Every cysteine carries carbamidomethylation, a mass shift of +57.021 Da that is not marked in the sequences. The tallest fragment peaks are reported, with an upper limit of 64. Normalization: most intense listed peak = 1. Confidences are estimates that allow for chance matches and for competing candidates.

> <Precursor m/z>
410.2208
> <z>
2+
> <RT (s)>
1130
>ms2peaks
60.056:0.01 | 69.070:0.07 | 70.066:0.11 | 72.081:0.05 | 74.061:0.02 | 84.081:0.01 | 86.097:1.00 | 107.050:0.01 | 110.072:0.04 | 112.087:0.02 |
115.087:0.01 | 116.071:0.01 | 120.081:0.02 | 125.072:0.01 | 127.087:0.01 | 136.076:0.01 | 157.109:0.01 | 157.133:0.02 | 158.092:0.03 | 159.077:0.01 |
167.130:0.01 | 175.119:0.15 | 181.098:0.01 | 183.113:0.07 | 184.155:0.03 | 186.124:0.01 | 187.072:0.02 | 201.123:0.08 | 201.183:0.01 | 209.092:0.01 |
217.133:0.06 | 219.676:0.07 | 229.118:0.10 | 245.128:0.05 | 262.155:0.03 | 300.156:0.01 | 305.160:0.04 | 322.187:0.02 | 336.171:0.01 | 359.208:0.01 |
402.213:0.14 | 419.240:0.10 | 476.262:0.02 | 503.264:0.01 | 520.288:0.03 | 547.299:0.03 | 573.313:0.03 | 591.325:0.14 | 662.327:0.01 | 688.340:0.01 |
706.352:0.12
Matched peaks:
m/z 70.066: imm. P
m/z 74.061: imm. T
m/z 86.097: imm. L/I
m/z 112.087: imm. R-NH3
m/z 120.081: imm. F
m/z 157.109: y1-H2O
m/z 158.092: y1-NH3
m/z 159.077: DA-CO internal
m/z 175.119: y1
m/z 187.072: DA internal
m/z 201.123: a2
m/z 217.133: PF-CO internal
m/z 229.118: b2
m/z 245.128: PF internal
m/z 300.156: b3
m/z 305.160: y2-NH3
m/z 322.187: y2
m/z 402.213: y3-NH3
m/z 419.240: y3
m/z 503.264: y4-NH3
m/z 520.288: y4
m/z 573.313: y5-H2O
m/z 591.325: y5
m/z 688.340: y6-H2O
m/z 706.352: y6
Candidates, best first:
1. IDATPFR [0.99]
Mods: none
Theoretical neutral mass: 818.4287 Da
Error: -2.0 ppm
Protein: Small ribosomal subunit protein eS8A (RPS8A, P0CX39)
Location: 104-110
Organism: Saccharomyces cerevisiae
Precursor neutral mass: 818.427 Da
Termini: one end was not made by the enzyme
Residues whose order the peaks leave open: none

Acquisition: Sample origin: Saccharomyces cerevisiae. Sample conditions: strain: BY4741; material: anti-HA immunoprecipitate of cell lysate; genotype: rub1 deletion expressing HA-tagged P. falciparum NEDD8; treatment: anti-HA immunoprecipitation; medium: YPD; extract: in-gel tryptic digest. The peptides come from proteins digested with trypsin. Setup: Q Exactive HF, HCD.